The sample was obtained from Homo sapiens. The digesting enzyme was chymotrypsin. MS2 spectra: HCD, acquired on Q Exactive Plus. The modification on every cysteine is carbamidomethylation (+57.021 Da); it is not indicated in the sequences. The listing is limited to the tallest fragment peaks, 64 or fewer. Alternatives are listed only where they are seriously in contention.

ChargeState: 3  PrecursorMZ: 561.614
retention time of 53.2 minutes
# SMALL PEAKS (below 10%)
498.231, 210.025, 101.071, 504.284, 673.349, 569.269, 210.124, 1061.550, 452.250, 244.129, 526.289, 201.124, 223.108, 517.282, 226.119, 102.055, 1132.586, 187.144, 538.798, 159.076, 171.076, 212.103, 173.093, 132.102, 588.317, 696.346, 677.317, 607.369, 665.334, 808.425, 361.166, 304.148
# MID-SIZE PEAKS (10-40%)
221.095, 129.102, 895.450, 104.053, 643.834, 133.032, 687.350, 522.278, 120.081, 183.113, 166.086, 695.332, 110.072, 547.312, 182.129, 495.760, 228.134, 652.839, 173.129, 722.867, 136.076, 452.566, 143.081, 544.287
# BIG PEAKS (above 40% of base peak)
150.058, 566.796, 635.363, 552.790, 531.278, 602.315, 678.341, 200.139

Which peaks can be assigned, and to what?
150.058 (y1 +M), 221.095 (y2 +A), 522.278 (b4), 635.363 (b5 +L), 495.760 (b9 2+), 1061.550 (b10 +A), 531.278 (b10 2+), 1132.586 (b11 +A), 566.796 (b11 2+), 602.315 (b12 2+ +A), 652.839 (b13 2+ +T), 643.834 (b13-H2O 2+), 687.350 (b14-H2O 2+), 722.867 (b15-H2O 2+), 607.369 (a5), 143.081 (int AA), 159.076 (int SA), 173.093 (int AT), 212.103 (int PN), 226.119 (int AAT-H2O), 244.129 (int AAT), 498.231 (int PNSGAA), 104.053 (imm(M)), 110.072 (imm(H))

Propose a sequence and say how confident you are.
DRHLLPNSGAAATSAAM - 99%

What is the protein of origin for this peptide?
RNA-binding protein 4B (RBM4B, Q9BQ04), residues 272 to 288.

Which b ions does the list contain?
b4, b5, b9, b10, b11, b12 and b13.

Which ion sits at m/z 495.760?
That's b9 2+ at m/z 495.760, in other words the first 9 residues (DRHLLPNSG), charge 2+.

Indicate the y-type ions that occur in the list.
y1 and y2.